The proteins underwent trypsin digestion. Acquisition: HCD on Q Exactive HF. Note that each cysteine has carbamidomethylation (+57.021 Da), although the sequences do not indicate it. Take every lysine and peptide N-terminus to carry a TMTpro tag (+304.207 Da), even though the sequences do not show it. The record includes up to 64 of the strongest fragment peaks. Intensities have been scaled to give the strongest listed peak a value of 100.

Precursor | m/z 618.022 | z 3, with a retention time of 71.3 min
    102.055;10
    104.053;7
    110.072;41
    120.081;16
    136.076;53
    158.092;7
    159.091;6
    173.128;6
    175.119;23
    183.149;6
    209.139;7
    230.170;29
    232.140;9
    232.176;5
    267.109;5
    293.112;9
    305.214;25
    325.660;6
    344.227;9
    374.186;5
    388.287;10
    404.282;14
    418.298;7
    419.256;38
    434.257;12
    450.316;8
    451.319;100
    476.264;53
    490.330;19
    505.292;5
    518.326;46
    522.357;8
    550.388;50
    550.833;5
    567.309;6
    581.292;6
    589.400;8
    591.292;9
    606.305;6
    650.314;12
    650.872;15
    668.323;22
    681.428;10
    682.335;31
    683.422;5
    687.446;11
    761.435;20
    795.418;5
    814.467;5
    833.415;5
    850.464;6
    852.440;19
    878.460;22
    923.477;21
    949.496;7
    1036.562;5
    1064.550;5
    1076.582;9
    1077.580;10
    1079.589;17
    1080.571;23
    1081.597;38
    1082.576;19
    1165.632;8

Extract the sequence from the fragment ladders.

The precursor is at m/z 618.022, its charge is 3+, and its neutral mass is 1851.044 Da.

y series, reading in from the C-terminus, initial value water plus a proton (19.018):
y1 451.319: +432.301 = K(+304.21)
y2 550.388: +99.069 = V
y3 687.446: +137.058 = H
From the last y ion up to MH+: 1164.61 = residues not identified by this step

We read the b series from the N-terminus, starting from a proton (1.007):
b2 567.309: +566.302 = a gap consistent with D + F, or M + M, after taking off the terminal +304.21
b3 682.335: +115.026 = D
b4 795.418: +113.083 = L/I
b5 852.440: +57.022 = G
b6 923.477: +71.037 = A
b7 1036.562: +113.085 = L/I

The complement of y 687.446 lies 129.05 from b 1036.562: E

Combined: [gap 566.302]DLGALEHVK. These steps give only the mass of each gap. L is written for L/I.

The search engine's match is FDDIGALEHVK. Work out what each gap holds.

The gap of 566.302 is (tmtpro)-FD, calculated 566.303.
Calculated mass 1851.039 Da; observed 1851.044 Da.

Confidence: 99%
Matched peaks:
102.06,imm(E)
110.07,imm(H)
120.08,imm(F)
305.21,intact tag
344.23,y3++
451.32,y1
550.39,y2
567.31,b2
682.34,b3
687.45,y3
795.42,b4
852.44,b5
923.48,b6
1036.56,b7